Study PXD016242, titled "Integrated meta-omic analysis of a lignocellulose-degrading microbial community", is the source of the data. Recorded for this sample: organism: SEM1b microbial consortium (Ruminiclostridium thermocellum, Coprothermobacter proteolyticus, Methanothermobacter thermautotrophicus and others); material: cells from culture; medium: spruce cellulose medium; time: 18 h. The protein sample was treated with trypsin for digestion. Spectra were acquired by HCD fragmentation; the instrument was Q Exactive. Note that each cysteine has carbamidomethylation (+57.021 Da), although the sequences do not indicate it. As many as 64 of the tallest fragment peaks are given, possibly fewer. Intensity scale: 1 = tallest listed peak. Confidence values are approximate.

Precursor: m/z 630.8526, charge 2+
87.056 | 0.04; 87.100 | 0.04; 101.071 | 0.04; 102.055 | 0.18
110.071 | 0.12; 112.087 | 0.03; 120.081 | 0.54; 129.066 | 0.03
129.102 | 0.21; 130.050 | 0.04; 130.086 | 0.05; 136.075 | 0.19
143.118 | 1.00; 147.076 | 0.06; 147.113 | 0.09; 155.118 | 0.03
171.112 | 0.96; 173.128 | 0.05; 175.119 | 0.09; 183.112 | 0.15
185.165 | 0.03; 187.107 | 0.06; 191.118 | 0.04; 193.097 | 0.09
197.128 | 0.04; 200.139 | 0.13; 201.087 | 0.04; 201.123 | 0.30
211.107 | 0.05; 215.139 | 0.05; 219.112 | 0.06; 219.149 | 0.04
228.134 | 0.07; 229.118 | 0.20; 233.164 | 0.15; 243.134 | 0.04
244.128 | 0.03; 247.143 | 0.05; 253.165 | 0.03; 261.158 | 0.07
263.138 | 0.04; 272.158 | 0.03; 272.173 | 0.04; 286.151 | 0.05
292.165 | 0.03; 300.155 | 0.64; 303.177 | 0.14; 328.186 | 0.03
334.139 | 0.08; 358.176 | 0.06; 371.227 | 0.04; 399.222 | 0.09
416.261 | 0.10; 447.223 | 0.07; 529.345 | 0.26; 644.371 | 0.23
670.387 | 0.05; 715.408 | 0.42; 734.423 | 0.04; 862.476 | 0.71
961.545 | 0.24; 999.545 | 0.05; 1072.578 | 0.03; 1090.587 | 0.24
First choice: AVEVFADIIRQ - almost certain
Modifications: none
Theoretical neutral mass: 1259.6874 Da
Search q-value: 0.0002
Organism: Coprothermobacter proteolyticus
Precursor neutral mass: 1259.691 Da
What each peak is:
* 147.08 = y1 +Q
* 303.18 = y2 +R
* 416.26 = y3 +I
* 529.35 = y4 +I
* 644.37 = y5 +D
* 715.41 = y6 +A
* 862.48 = y7 +F
* 961.55 = y8 +V
* 1090.59 = y9 +E
* 171.11 = b2 +AV
* 300.16 = b3 +E
* 399.22 = b4 +V
* 129.07 = y1-H2O
* 130.05 = y1-NH3
* 286.15 = y2-NH3
* 1072.58 = y9-H2O
* 143.12 = a2
* 272.16 = a3
* 371.23 = a4
* 191.12 = int(FA-CO)
* 201.12 = int(VE-CO)
* 211.11 = int(VE-H2O)
* 219.11 = int(FA)
* 219.15 = int(VF-CO)
* 229.12 = int(VE)
* 247.14 = int(VF)
* 328.19 = int(VEV)
* 334.14 = int(FAD)
* 447.22 = int(EVFA)
* 101.07 = imm(Q)
* 102.06 = imm(E)
* 112.09 = imm(R-NH3)
* 120.08 = imm(F)